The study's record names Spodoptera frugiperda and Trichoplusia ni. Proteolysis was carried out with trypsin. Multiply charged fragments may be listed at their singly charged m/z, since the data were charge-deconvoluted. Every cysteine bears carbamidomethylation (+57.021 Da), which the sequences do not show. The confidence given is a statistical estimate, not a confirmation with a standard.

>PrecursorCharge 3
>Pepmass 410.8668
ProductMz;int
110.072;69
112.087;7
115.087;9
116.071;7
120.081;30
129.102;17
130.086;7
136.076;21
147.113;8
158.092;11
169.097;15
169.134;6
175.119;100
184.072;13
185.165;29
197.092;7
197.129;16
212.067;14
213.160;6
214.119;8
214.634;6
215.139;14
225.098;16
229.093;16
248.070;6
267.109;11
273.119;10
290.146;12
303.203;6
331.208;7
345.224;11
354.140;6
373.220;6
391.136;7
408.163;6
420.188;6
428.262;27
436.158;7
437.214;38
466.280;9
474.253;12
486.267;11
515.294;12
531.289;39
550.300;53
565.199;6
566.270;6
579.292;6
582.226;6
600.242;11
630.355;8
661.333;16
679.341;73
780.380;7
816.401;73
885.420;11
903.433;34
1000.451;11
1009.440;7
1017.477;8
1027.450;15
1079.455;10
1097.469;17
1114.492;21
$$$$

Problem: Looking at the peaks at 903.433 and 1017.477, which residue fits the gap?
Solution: They sit 114.044 apart, and that matches asparagine (N) (residue mass 114.043).

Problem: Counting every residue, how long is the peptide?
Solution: Residue count: 10.

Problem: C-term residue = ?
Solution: Arginine, symbol R.

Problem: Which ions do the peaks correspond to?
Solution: y1 +R 175.119 | y2 +D 290.146 | y3 +F 437.214 | y4 +I 550.300 | y5 +E 679.341 | y6 +H 816.401 | y7 +S 903.433 | y8 +N 1017.477 | b2 +VN 214.119 | y1-NH3 158.092 | y2-NH3 273.119 | y3-NH3 420.188 | y5-H2O 661.333 | y7-H2O 885.420 | y8-NH3 1000.451 | y9-NH3 1114.492 | b2-NH3 197.092 | internal SH 225.098 | internal NN 229.093 | internal HE 267.109 | internal SHE 354.140 | immonium H 110.072 | immonium R-NH3 112.087 | immonium F 120.081

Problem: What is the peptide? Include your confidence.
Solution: VNNSHEIFDR
Match confidence: confident, 99%

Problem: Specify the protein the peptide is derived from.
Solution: Large subunit GTPase 1 homolog (LOC118272615, A0A9R0EML1, Spodoptera frugiperda), residues 349 to 358.

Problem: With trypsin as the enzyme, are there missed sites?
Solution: Count: 0.